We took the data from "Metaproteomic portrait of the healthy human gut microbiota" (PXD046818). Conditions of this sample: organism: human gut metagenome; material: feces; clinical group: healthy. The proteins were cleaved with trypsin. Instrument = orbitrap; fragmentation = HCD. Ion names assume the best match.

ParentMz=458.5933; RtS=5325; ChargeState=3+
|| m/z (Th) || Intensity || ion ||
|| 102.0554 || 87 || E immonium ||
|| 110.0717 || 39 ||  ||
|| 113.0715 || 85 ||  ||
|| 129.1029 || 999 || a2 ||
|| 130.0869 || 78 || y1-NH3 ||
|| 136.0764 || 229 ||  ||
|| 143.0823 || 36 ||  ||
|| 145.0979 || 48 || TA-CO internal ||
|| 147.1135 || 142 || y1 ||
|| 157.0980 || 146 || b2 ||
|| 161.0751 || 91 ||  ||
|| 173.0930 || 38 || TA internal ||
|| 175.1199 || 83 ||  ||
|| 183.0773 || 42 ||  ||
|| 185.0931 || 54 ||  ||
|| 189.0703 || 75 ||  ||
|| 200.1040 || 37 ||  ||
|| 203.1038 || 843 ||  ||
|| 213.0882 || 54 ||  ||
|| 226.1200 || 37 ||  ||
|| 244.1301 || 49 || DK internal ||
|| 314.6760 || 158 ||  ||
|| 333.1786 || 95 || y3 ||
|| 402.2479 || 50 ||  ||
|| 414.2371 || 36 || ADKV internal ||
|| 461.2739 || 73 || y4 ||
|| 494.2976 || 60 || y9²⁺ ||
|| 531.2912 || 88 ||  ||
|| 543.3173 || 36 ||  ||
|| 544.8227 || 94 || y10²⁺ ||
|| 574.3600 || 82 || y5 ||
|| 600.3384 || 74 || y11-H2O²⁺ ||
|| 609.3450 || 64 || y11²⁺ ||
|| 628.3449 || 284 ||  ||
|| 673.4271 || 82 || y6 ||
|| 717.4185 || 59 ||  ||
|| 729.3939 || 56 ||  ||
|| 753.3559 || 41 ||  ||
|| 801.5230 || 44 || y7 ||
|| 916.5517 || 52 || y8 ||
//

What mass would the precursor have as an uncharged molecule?
Neutral mass = 3 × (m/z − 1.00728) = 1372.758 Da.

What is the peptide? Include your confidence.
* GVETADKVLKGEK 0.99

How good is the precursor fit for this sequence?
m/z (calc) = 458.5927; error = +1.4 ppm.

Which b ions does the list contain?
b2.